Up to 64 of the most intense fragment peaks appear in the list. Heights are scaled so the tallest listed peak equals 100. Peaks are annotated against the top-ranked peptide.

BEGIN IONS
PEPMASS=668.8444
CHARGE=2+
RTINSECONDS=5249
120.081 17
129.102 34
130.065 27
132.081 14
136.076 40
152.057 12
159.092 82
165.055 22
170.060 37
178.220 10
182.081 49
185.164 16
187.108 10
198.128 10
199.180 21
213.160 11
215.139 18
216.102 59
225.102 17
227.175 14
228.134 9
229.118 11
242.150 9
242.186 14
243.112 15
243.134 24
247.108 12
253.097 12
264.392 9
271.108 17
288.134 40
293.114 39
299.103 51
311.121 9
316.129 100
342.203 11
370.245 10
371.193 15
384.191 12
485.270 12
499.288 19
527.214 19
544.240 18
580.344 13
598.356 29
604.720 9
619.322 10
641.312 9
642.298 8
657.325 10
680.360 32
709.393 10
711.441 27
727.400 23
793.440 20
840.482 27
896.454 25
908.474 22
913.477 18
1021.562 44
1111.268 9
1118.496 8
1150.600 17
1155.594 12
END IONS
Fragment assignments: 136.08 imm. Y, 159.09 imm. W, 182.08 y1+, 215.14 int. EI-CO, 229.12 int. ID, 242.15 int. QL, 242.19 int. LK, 243.13 int. EI, 288.13 a2+, 293.11 y2-H2O+, 311.12 y2+, 316.13 b2+, 342.20 int. IDL, 370.25 int. LKQ, 371.19 int. QLE, 485.27 int. DLKQ, 499.29 int. KQLE, 544.24 b4+, 657.33 b5+, 680.36 y5+, 793.44 y6+, 896.45 b7-NH3+, 908.47 y7+, 913.48 b7+, 1021.56 y8+, 1150.60 y9+, 1155.59 b9+
Interpretation: WEIDLKQLEY - 0.99
Modified residues: none | Mass error: +2.4 ppm | Share of listed intensity explained: 52% | Cleavages seen: 8 of 9 | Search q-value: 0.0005 | Source protein: Tyrosine aminotransferase (TAT, P17735) | Taxon: Homo sapiens | Precursor neutral mass: 1335.674 Da | Order not shown by the fragments: K6-Q7

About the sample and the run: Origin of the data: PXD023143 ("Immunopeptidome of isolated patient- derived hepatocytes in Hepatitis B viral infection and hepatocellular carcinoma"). Organism(s): Homo sapiens. Sample details: extract: HLA-I bound peptides (immunoprecipitation). Undigested sample; no protease applied. Acquired on Orbitrap Fusion Lumos with HCD.